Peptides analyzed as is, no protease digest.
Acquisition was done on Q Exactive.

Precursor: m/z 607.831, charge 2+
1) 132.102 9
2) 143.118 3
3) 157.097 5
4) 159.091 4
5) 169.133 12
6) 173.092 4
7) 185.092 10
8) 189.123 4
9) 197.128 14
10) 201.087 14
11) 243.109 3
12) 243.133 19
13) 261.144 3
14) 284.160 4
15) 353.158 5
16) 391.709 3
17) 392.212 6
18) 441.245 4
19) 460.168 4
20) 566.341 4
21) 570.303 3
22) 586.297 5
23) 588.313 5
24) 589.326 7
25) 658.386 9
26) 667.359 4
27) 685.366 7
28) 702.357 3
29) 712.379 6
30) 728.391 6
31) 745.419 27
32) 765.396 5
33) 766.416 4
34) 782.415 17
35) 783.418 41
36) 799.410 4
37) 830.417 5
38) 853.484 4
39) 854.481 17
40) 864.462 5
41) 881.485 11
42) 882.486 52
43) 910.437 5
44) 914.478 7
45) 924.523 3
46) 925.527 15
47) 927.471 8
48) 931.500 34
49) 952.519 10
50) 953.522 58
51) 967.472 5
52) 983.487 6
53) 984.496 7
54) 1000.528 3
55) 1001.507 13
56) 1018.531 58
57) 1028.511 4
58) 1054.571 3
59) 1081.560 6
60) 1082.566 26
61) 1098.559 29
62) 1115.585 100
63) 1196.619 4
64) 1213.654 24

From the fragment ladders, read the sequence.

The neutral mass of the precursor (m/z 607.831, 2+) is 1213.647 Da.

Reading the y ions from the C-terminus, with water plus a proton (19.018) as the start:
y1 132.102: +113.084 = L/I
y2 189.123: +57.021 = G
y? 658.386: +469.263 = a gap of unknown composition
y? 745.419: +87.033 = S
y? 931.500: +186.081 = W
y? 1018.531: +87.031 = S
y? 1115.585: +97.054 = P
MH+ minus the last y ion: 99.07 = V

Starting from a proton (1.007), the b series reads from the N-terminus:
b2 197.128: +196.121 = possibly P + V (order not shown)
b3 284.160: +87.032 = S
b? 685.366: +401.206 = a gap of unknown composition

The complement of y 658.386 lies 128.09 from b 685.366: K
The complement of y 189.123 lies 341.17 from b 685.366: a gap of unknown composition

Combined: VPSWSK[gap 341.17]GL. These steps give only the mass of each gap. L = Leu or Ile.

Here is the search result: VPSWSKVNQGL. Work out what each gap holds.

VNQ weighs 341.170, for the gap of 341.17.
The whole peptide comes to 1213.646 Da, against 1213.647 measured.

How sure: 99%
Annotation:
y1 132.102
internal-PS-CO 157.097
imm. W 159.091
a2 169.133
internal-PS 185.092
y2 189.123
b2 197.128
internal-NQ 243.109
b3 284.160
internal-PSWSK 586.297
y6 658.386
b6-H2O 667.359
b6 685.366
y7-NH3 728.391
y7 745.419
y8-NH3 914.478
y8 931.500
y9-H2O 1000.528
y9-NH3 1001.507
y9 1018.531
y10-NH3 1098.559
y10 1115.585